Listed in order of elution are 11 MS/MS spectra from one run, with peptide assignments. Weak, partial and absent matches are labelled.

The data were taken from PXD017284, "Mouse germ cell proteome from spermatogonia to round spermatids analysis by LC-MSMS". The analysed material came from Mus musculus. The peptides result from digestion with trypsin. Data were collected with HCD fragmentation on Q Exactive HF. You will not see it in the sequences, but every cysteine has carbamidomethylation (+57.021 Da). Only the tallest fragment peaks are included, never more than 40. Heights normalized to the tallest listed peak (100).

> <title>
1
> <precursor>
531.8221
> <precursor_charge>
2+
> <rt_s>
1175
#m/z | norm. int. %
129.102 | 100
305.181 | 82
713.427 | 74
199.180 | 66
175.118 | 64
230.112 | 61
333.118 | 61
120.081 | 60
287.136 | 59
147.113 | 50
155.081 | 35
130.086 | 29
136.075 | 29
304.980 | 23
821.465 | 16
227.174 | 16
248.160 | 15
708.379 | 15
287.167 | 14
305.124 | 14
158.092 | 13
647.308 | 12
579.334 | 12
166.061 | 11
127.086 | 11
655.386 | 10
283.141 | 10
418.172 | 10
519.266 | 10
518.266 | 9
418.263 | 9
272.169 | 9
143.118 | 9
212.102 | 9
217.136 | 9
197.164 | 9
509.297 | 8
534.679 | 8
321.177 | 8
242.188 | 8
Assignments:
| m/z | ion |
|---|---|
| 175.118 | y_1 +R |
| 272.169 | y_2 +P |
| 579.334 | y_5 +HVA |
| 708.379 | y_6 +E |
| 821.465 | y_7 +L |
| 242.188 | b_2 +KL |
| 158.092 | y_1-17 |
Possible peptides:
* KLLEHVAPR (0.90)
Precursor mass error: -4.6 ppm

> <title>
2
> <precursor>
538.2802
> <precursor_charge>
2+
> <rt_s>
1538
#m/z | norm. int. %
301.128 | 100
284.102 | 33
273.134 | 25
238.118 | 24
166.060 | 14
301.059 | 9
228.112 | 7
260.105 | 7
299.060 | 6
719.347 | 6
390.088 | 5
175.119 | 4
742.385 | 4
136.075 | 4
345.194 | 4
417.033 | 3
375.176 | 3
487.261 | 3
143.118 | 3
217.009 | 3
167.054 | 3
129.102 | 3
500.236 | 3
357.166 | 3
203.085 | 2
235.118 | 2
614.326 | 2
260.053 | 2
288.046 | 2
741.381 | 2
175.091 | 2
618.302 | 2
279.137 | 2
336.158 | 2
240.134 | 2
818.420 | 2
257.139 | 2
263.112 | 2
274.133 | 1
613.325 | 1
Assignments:
| m/z | ion |
|---|---|
| 175.119 | y_1 +R |
| 487.261 | y_5 |
| 618.302 | y_6 +M |
| 719.347 | y_7 +T |
| 818.420 | y_8 +V |
| 240.134 | b_3-18 |
| 129.102 | a_2 |
Possible peptides:
* VGTVTMGPSAR (0.90)
Precursor mass error: -3.1 ppm

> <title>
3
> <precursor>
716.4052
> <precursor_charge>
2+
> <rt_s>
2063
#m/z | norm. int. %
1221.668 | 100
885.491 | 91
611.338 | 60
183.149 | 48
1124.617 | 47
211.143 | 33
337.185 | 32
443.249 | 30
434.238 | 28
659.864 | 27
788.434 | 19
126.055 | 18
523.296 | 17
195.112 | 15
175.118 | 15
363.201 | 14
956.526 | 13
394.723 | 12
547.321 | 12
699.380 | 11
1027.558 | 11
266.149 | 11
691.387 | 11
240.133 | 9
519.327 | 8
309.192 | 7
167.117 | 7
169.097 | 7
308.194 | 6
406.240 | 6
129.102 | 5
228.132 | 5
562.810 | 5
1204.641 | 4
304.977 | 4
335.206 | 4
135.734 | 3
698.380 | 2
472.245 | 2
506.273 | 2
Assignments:
| m/z | ion |
|---|---|
| 175.118 | y_1 +R |
| 523.296 | y_5 |
| 691.387 | y_7 +PA |
| 788.434 | y_8 +P |
| 394.723 | y_8^2 |
| 885.491 | y_9 +P |
| 443.249 | y_9^2 |
| 956.526 | y_10 +A |
| 1027.558 | y_11 +A |
| 1124.617 | y_12 +P |
| 562.810 | y_12^2 |
| 1221.668 | y_13 +P |
| 611.338 | y_13^2 |
| 659.864 | y_14^2 +P |
| 211.143 | b_2 +LP |
| 308.194 | b_3 +P |
| 547.321 | b_6 +PAA |
| 506.273 | y_5-17 |
| 1204.641 | y_13-17 |
| 183.149 | a_2 |
| 519.327 | a_6 |
| 167.117 | int. PP-28 |
| 169.097 | int. PA |
| 195.112 | int. PP |
| 240.133 | int. PAA |
| 266.149 | int. PPA |
| 337.185 | int. PPAA |
| 363.201 | int. PPPA |
| 434.238 | int. PPPAA |
Possible peptides:
* LPPPAAPPPAPPPGR (0.99)
Precursor mass error: -5.3 ppm

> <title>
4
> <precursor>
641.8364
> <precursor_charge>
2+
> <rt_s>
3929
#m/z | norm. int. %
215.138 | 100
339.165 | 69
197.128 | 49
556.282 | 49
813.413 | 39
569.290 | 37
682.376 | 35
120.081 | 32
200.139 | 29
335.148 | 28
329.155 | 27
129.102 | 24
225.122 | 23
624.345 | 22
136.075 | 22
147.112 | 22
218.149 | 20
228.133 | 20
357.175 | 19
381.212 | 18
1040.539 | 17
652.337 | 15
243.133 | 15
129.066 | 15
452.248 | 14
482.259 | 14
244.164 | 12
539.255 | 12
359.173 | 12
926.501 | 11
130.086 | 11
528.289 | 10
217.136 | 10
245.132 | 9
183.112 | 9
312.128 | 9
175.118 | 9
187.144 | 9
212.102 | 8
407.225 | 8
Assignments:
| m/z | ion |
|---|---|
| 147.112 | y_1 +K |
| 218.149 | y_2 +A |
| 381.212 | y_3 +Y |
| 482.259 | y_4 +T |
| 569.290 | y_5 +S |
| 682.376 | y_6 +L |
| 813.413 | y_7 +M |
| 926.501 | y_8 +L |
| 1040.539 | y_9 +N |
| 243.133 | b_2 +EI |
| 357.175 | b_3 +N |
| 129.102 | y_1-18 |
| 130.086 | y_1-17 |
| 200.139 | y_2-18 |
| 225.122 | b_2-18 |
| 339.165 | b_3-18 |
| 452.248 | b_4-18 |
| 215.138 | a_2 |
| 217.136 | int. LM-28 |
| 228.133 | int. IN |
| 245.132 | int. LM |
| 359.173 | int. NLM |
| 136.075 | imm. Y |
Possible peptides:
* EINLMLSTYAK (0.99)
Precursor mass error: -4.4 ppm

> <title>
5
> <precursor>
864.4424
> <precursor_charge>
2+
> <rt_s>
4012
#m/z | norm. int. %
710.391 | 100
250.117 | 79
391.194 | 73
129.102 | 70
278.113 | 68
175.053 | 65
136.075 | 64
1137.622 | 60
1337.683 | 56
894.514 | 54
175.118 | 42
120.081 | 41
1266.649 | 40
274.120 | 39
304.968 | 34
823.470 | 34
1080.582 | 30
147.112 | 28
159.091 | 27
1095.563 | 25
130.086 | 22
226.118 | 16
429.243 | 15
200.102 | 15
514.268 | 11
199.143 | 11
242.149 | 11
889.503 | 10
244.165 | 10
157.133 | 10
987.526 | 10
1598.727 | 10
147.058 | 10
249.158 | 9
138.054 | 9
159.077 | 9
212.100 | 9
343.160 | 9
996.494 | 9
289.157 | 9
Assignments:
| m/z | ion |
|---|---|
| 175.118 | y_1 +R |
| 514.268 | y_4 +THT |
| 710.391 | y_6 +PV |
| 823.470 | y_7 +L |
| 894.514 | y_8 +A |
| 1080.582 | y_9 +W |
| 1137.622 | y_10 +G |
| 1266.649 | y_11 +E |
| 1337.683 | y_12 +A |
| 278.113 | b_2 +NY |
| 391.194 | b_3 +L |
| 250.117 | a_2 |
| 136.075 | imm. Y |
| 159.091 | imm. W |
Possible peptides:
* NYLAEGWALPVTHTR (0.99)
Precursor mass error: -5.1 ppm

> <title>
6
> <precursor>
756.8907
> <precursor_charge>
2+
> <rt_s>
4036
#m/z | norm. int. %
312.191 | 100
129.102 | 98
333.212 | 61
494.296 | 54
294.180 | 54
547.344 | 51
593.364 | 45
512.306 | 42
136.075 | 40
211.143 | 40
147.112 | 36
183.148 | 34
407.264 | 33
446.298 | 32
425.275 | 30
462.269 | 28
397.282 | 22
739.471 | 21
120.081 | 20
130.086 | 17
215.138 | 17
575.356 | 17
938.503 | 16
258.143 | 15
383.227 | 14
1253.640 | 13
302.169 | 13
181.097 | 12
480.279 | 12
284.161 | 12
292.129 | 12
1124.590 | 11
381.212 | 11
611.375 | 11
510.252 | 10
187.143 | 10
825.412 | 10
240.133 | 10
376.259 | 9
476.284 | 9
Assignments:
| m/z | ion |
|---|---|
| 147.112 | y_1 +K |
| 510.252 | y_4 +SFE |
| 825.412 | y_7 +MLA |
| 938.503 | y_8 +L |
| 1124.590 | y_10 +SV |
| 1253.640 | y_11 +E |
| 129.102 | y_1-18 |
| 130.086 | y_1-17 |
| 258.143 | y_2-18 |
| 120.081 | imm. F |
Possible peptides:
* MKESVLMLASFEK (0.90)
Precursor mass error: -3.9 ppm

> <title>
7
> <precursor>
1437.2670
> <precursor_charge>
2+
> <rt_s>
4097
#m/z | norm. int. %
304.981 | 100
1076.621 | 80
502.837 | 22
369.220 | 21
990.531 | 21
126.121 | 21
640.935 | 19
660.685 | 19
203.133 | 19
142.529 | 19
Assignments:
| m/z | ion |
|---|---|
| 369.220 | y_3 +PPR |
| 1076.621 | y_11 |
| 990.531 | b_11 |
Possible peptides:
* HELLLGAAGAGPGAGPQQATPGALLQAGPPR (0.60)

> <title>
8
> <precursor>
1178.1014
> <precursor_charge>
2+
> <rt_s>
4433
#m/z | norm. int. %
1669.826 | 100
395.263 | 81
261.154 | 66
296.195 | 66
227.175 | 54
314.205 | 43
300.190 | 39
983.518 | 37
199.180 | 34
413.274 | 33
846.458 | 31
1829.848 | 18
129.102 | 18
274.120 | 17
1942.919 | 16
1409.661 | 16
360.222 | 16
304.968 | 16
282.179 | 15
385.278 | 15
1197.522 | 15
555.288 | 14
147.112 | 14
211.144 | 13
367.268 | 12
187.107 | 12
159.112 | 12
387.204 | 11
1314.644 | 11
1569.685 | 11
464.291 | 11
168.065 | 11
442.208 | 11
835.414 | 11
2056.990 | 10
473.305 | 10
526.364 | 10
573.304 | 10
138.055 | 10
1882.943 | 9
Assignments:
| m/z | ion |
|---|---|
| 147.112 | y_1 +K |
| 261.154 | y_2 +N |
| 360.222 | y_3 +V |
| 473.305 | y_4 +I |
| 846.458 | y_8 |
| 983.518 | y_9 +H |
| 1669.826 | y_15 |
| 835.414 | y_15^2 |
| 1829.848 | y_16 +C |
| 1942.919 | y_17 +L |
| 227.175 | b_2 +LL |
| 314.205 | b_3 +S |
| 413.274 | b_4 +V |
| 526.364 | b_5 +L |
| 129.102 | y_1-18 |
| 296.195 | b_3-18 |
| 395.263 | b_4-18 |
| 199.180 | a_2 |
| 385.278 | a_4 |
| 159.112 | int. SV-28 |
| 187.107 | int. SV |
| 274.120 | int. LC |
| 282.179 | int. LSV-18 |
| 300.190 | int. LSV |
Possible peptides:
* LLSVLCPEESMIHSSAQIVNK (0.99)
Precursor mass error: -3.9 ppm

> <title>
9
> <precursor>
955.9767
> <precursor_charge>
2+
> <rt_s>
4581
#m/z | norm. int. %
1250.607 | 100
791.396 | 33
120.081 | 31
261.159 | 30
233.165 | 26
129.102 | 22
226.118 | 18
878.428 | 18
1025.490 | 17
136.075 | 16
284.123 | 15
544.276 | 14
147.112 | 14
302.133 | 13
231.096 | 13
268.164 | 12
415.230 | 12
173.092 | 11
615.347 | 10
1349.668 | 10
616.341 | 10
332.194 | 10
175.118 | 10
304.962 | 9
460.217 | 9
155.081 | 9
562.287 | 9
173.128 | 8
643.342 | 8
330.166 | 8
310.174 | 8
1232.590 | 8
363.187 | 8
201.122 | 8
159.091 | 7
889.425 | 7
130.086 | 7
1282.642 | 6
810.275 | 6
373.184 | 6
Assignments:
| m/z | ion |
|---|---|
| 147.112 | y_1 +K |
| 363.187 | y_3 +SE |
| 791.396 | y_7 |
| 878.428 | y_8 +S |
| 1025.490 | y_9 +F |
| 1250.607 | y_11 +PQ |
| 1349.668 | y_12 +V |
| 261.159 | b_2 +FL |
| 332.194 | b_3 +A |
| 562.287 | b_5 +TE |
| 129.102 | y_1-18 |
| 130.086 | y_1-17 |
| 1232.590 | y_11-18 |
| 415.230 | b_4-18 |
| 544.276 | b_5-18 |
| 643.342 | b_6-18 |
| 233.165 | a_2 |
| 155.081 | int. AT-18 |
| 173.092 | int. AT |
| 173.128 | int. SL-28 |
| 201.122 | int. SL |
| 226.118 | int. PQ |
| 231.096 | int. TE |
| 284.123 | int. ATE-18 |
| 302.133 | int. ATE |
| 330.166 | int. TEV |
| 373.184 | int. PQF |
| 460.217 | int. PQFS |
| 120.081 | imm. F |
Possible peptides:
* FLATEVPQFSPSLMSEK (0.99)
Precursor mass error: -5.6 ppm

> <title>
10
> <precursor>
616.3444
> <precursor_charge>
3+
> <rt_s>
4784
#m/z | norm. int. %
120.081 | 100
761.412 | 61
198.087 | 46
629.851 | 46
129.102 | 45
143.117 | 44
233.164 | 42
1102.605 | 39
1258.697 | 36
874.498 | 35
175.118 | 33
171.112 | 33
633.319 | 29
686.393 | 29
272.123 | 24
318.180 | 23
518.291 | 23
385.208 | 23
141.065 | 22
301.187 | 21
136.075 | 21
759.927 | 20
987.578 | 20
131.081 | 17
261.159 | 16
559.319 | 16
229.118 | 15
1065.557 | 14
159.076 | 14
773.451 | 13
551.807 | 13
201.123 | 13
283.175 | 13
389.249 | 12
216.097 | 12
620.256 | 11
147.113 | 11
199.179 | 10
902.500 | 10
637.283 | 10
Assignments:
| m/z | ion |
|---|---|
| 175.118 | y_1 +R |
| 389.249 | y_3 +TL |
| 518.291 | y_4 +E |
| 633.319 | y_5 +D |
| 761.412 | y_6 +K |
| 874.498 | y_7 +I |
| 987.578 | y_8 +L |
| 1102.605 | y_9 +D |
| 551.807 | y_9^2 |
| 1258.697 | y_11 +GV |
| 629.851 | y_11^2 |
| 686.393 | y_12^2 +I |
| 759.927 | y_13^2 +F |
| 159.076 | b_2 +GT |
| 216.097 | b_3 +G |
| 141.065 | b_2-18 |
| 198.087 | b_3-18 |
| 131.081 | a_2 |
| 143.117 | int. GL-28 |
| 171.112 | int. GL |
| 201.123 | int. DL-28 |
| 229.118 | int. DL |
| 233.164 | int. LF-28 |
| 261.159 | int. LF |
| 272.123 | int. GVD |
| 318.180 | int. GLF |
| 385.208 | int. IGVD |
| 120.081 | imm. F |
Possible peptides:
* GTGLFIGVDLIKDETLR (0.99)
Precursor mass error: -4.7 ppm

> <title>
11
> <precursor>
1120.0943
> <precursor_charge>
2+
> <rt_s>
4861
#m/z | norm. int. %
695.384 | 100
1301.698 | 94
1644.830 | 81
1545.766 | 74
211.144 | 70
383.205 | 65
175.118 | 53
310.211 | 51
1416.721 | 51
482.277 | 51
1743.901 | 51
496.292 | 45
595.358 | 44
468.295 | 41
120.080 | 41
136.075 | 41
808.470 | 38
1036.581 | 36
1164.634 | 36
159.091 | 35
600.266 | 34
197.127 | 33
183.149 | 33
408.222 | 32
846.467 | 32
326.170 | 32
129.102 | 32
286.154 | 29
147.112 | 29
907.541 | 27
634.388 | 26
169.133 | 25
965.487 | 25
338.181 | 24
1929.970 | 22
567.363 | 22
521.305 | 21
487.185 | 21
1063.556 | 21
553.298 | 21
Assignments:
| m/z | ion |
|---|---|
| 175.118 | y_1 +R |
| 338.181 | y_2 +Y |
| 695.384 | y_5 +PFI |
| 808.470 | y_6 +L |
| 907.541 | y_7 +V |
| 1036.581 | y_8 +E |
| 1164.634 | y_9 +Q |
| 1301.698 | y_10 +H |
| 1416.721 | y_11 +D |
| 1545.766 | y_12 +E |
| 1644.830 | y_13 +V |
| 1743.901 | y_14 +V |
| 1929.970 | y_15 +W |
| 965.487 | y_15^2 |
| 1063.556 | y_17^2 +PV |
| 211.144 | b_2 +LP |
| 310.211 | b_3 +V |
| 496.292 | b_4 +W |
| 595.358 | b_5 +V |
| 183.149 | a_2 |
| 468.295 | a_4 |
| 567.363 | a_5 |
| 169.133 | int. PV-28 |
| 197.127 | int. PV |
| 286.154 | int. VW |
| 383.205 | int. PVW |
| 482.277 | int. PVWV |
| 120.080 | imm. F |
| 136.075 | imm. Y |
| 159.091 | imm. W |
Possible peptides:
* LPVWVVEDHQEVLPFIYR (0.99)
Precursor mass error: -4.3 ppm